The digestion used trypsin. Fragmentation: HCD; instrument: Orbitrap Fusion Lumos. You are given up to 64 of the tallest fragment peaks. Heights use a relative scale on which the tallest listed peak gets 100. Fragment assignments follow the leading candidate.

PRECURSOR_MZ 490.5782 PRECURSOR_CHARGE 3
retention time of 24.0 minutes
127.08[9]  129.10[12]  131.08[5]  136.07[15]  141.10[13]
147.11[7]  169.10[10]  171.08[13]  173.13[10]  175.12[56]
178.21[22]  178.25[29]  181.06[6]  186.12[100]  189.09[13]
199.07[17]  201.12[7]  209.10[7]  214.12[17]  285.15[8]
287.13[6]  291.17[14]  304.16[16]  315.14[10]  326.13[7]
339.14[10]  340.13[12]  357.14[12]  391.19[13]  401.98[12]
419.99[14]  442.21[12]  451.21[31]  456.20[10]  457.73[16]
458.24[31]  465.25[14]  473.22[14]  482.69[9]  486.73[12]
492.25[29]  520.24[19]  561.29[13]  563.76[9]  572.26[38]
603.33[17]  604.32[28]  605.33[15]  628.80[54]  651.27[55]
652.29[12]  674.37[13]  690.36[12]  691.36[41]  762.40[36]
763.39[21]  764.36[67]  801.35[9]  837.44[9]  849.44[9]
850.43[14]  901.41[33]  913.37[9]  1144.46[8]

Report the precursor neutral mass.
The m/z less the proton mass (1.00728), all multiplied by 3, is 1468.713 Da.

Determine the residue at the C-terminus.
Arginine, written R.

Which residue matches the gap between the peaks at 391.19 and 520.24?
Gap 129.05: glutamate (E), residue mass 129.04.

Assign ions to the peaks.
{"175.12": "y1 +R", "304.16": "y2 +E", "391.19": "y3 +S", "520.24": "y4 +E", "651.27": "y5 +M", "764.36": "y6 +L", "901.41": "y7 +H", "451.21": "y7 2+", "486.73": "y8 2+ +A", "572.26": "y10 2+ +GN", "628.80": "y11 2+ +L", "214.12": "b2 +NV", "287.13": "y2-NH3", "442.21": "y7-H2O 2+", "186.12": "a2", "209.10": "internal AH", "285.15": "internal LGN"}

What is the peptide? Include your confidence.
NVLGNAHLMESER 99%

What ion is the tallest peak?
The signal at m/z 186.12 corresponds to a2, namely the first 2 residues (NV), charge 1+, minus CO.